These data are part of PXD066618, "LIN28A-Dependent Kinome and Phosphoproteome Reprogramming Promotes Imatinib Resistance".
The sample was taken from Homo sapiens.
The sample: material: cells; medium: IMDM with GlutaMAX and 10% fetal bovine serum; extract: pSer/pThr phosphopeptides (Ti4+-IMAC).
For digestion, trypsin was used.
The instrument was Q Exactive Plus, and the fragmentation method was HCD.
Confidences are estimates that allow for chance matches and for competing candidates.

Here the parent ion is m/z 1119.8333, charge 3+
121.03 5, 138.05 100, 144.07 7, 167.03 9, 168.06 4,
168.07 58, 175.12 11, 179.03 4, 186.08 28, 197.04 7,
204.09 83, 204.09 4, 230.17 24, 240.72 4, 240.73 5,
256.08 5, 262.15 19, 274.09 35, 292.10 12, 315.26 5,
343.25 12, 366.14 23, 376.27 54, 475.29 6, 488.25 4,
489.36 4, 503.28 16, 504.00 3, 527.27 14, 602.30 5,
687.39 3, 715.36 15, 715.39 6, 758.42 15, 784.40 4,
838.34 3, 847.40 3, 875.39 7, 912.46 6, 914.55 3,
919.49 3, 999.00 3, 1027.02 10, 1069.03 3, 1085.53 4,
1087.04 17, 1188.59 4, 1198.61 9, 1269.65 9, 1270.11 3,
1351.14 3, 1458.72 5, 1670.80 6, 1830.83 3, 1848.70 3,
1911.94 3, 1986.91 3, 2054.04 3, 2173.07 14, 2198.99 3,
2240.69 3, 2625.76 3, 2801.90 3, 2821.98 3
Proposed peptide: [+229.1629]-LC[+57.0215]PDC[+57.0215]PLLAPLN[+1386.4920]DSR selected as M+1 - 90%
Modifications: a TMT 6/10/11-plex tag on the N-terminus, carbamidomethylation on C2, carbamidomethylation on C5 and an N-glycan of composition HexNAc3Hex3NeuAc1 on N12
Chemical formula: C134[13C]4H227N26[15N]O64S2
Theoretical neutral mass: 3355.4884 Da
Bond coverage: 9 of 14
From protein: Alpha-2-HS-glycoprotein (AHSG, P12763)
Residues: 145-159
Taxon: Bos taurus
Order not shown by the fragments: P3-D4, P6-L7, P10-D13
Ion assignments: ox HexNAc fragment = 138.05 | ox HexNAc fragment = 144.07 | ox HexNAc-2H2O = 168.07 | y1 = 175.12 | ox HexNAc-H2O = 186.08 | ox HexNAc = 204.09 | intact tag = 230.17 | y2 = 262.15 | ox NeuAc-H2O = 274.09 | ox NeuAc = 292.10 | a1 = 315.26 | b1 = 343.25 | ox HexHexNAc = 366.14 | a2 = 475.29 | b2 = 503.28 | b4 = 715.36 | a5 = 847.40 | b5 = 875.39 | b7 = 1085.53 | Y1^2 = 1087.04 | Y2^2 = 1188.59 | b8 = 1198.61 | b9 = 1269.65 | Y1 = 2173.07